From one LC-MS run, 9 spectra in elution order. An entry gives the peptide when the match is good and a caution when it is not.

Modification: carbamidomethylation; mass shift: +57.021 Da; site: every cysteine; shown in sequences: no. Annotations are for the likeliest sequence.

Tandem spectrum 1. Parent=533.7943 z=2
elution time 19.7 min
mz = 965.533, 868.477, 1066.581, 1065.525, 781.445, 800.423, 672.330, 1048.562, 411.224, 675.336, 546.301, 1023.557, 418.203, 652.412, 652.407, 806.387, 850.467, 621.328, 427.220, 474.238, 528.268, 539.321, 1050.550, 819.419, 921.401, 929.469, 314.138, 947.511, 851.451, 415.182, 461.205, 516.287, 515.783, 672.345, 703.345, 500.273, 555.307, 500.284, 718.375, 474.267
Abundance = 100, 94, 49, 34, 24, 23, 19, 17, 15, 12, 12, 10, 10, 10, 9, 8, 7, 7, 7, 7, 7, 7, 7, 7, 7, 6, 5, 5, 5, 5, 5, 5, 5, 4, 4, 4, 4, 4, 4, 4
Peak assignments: 411.224: y3, 539.321: y4, 652.407: y5, 781.445: y6, 868.477: y7, 965.533: y8, 415.182: b4, 528.268: b5, 819.419: b7, 850.467: y7-H2O, 851.451: y7-NH3, 947.511: y8-H2O, 474.267: y8-H2O²⁺, 500.273: a5, 1066.581: precursor, 427.220: int. PSEL, 718.375: int. PSELKY
Candidates:
1. TPSELKYTK 0.99
Calculated monoisotopic mass: 1065.5706 Da; Error: +3.2 ppm; Peptide ends: one end was not made by the enzyme; Order not shown by the fragments: T8-K9

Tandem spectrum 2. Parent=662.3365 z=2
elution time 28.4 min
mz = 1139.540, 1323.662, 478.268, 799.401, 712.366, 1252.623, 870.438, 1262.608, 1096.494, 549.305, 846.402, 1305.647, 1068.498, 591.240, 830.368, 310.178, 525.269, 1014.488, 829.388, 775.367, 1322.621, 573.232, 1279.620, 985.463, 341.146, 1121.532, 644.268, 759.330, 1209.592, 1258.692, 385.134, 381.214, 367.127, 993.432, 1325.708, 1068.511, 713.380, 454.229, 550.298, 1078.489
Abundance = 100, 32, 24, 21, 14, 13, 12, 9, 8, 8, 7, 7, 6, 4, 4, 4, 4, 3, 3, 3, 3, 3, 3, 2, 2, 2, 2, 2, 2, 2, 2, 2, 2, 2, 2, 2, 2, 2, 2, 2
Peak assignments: 310.178: y2, 381.214: y3, 478.268: y4, 549.305: y5, 712.366: y6, 799.401: y7, 870.438: y8, 985.463: y9, 1068.498: y10, 1139.540: y11, 1252.623: y12, 454.229: b5, 525.269: b6, 775.367: b8, 846.402: b9, 1014.488: b11, 1121.532: y11-H2O, 1323.662: precursor, 341.146: int. AT(-18.01)DA
Candidates:
1. AIAT(-18.01)DASYAPAYK 0.85
Calculated monoisotopic mass: 1322.6507 Da; Error: +5.9 ppm; Order not shown by the fragments: Y12-K13

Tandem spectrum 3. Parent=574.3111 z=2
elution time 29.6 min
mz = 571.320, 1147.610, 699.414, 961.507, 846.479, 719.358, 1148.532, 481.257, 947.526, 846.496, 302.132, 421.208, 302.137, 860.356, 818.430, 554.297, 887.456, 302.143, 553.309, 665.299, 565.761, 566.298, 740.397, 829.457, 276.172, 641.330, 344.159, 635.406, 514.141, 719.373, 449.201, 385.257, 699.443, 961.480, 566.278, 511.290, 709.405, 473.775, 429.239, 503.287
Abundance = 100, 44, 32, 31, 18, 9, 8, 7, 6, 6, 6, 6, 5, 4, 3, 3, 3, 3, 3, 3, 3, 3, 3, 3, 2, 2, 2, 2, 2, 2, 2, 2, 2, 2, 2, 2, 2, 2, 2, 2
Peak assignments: 571.320: y5, 699.414: y6, 846.479: y7, 961.507: y8, 481.257: y8²⁺, 302.132: b3, 449.201: b4, 344.159: y3-NH3, 553.309: y5-H2O, 554.297: y5-NH3, 829.457: y7-NH3, 421.208: a4, 1147.610: precursor, 276.172: int. FK
Candidates:
1. SVN(+0.98)FKPLADR 0.85
Calculated monoisotopic mass: 1146.6033 Da; Error: +3.8 ppm; Order not shown by the fragments: S1-V2, P6-R10

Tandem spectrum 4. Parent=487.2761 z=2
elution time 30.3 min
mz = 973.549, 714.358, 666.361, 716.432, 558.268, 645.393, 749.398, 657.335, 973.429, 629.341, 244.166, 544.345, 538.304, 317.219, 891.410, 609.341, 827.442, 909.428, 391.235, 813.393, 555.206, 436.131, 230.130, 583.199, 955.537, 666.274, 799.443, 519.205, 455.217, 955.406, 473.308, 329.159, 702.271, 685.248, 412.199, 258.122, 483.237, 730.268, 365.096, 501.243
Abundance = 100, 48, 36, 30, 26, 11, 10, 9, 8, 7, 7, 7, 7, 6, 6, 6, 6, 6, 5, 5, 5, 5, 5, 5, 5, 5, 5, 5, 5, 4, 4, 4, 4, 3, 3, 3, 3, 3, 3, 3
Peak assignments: no ion series assigned
Candidates: unassigned

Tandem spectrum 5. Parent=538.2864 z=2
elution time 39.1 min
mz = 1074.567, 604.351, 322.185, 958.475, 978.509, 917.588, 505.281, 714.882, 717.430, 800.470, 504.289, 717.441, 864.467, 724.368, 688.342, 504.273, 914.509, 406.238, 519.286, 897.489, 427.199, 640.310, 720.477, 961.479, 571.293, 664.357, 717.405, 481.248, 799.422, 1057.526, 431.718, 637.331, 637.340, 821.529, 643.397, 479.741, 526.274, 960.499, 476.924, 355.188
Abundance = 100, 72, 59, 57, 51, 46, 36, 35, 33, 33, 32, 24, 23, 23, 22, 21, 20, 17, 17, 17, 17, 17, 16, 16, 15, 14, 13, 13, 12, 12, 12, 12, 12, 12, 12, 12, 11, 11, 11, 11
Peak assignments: 505.281: y4, 604.351: y5, 717.430: y6, 864.467: y7, 978.509: y8, 571.293: b5, 800.470: y7-CH4SO, 914.509: y8-CH4SO, 961.479: y8-NH3, 481.248: y8-NH3²⁺
Candidates:
1. PNM(+15.99)IVMNLK 0.99
Calculated monoisotopic mass: 1074.5566 Da; Error: +1.6 ppm; Peptide ends: one end was not made by the enzyme; Order not shown by the fragments: M6-K9

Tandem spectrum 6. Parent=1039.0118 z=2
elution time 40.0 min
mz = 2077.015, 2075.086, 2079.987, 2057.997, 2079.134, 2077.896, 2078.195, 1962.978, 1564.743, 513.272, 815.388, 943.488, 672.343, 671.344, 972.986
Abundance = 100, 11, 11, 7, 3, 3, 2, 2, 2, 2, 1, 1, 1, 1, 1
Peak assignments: 671.344: y5, 815.388: y7, 943.488: y8, 1564.743: y13, 1962.978: y17, 513.272: b5, 972.986: y17-H2O²⁺, 2077.015: precursor
Candidates:
1. NN(+0.98)GLLTYDEIKGSPYYTK 0.80

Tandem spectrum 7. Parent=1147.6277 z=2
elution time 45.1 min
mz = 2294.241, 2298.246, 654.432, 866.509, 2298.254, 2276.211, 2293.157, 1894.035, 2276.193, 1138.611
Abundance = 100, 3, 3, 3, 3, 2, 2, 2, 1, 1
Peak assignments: 654.432: y6, 866.509: y8, 1894.035: y18, 1138.611: precursor-H2O²⁺, 2294.241: precursor
Candidates:
1. ATLDIVANTADNTKPDGLLVPR 0.60

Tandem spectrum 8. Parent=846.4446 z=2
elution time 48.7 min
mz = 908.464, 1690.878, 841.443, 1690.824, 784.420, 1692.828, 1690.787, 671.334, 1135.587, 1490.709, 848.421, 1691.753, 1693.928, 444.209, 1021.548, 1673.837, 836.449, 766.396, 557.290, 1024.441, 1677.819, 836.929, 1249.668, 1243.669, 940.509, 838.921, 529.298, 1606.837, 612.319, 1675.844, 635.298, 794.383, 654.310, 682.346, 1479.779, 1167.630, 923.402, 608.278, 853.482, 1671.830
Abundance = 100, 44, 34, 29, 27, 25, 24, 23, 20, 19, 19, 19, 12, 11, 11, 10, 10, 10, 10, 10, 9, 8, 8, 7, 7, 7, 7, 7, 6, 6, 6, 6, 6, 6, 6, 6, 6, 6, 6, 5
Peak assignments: 612.319: y6, 908.464: y9, 1021.548: y10, 1135.587: y11, 444.209: b4, 557.290: b5, 671.334: b6, 784.420: b7, 794.383: y8-NH3, 654.310: b6-NH3, 529.298: a5
Candidates:
1. N(+0.98)ISQLNIPQAGGGFFK 0.45
2. NISQ(+0.98)LNIPQAGGGFFK 0.40

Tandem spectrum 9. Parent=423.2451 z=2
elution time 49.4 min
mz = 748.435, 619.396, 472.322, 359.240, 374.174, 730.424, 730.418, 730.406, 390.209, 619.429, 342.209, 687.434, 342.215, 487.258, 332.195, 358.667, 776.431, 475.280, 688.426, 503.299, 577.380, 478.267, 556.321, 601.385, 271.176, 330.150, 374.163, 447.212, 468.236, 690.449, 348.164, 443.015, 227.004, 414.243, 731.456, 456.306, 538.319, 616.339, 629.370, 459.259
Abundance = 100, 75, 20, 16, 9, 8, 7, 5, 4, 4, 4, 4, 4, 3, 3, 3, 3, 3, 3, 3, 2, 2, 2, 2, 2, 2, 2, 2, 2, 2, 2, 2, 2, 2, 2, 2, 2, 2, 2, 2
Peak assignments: 359.240: y3, 472.322: y4, 619.396: y5, 748.435: y6, 374.174: b3, 487.258: b4, 271.176: y2-NH3, 342.215: y3-NH3, 730.424: y6-H2O, 459.259: a4, 414.243: precursor-H2O²⁺, 332.195: int. FIA
Candidates:
1. PEFIALR 0.98
Calculated monoisotopic mass: 844.4807 Da; Error: -6.0 ppm; Peptide ends: one end was not made by the enzyme; Order not shown by the fragments: A5-R7

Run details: In terms of species, the sample is from Chryseobacterium nematophagum. The digest was prepared with trypsin. The experiment used timsTOF HT as its mass spectrometer.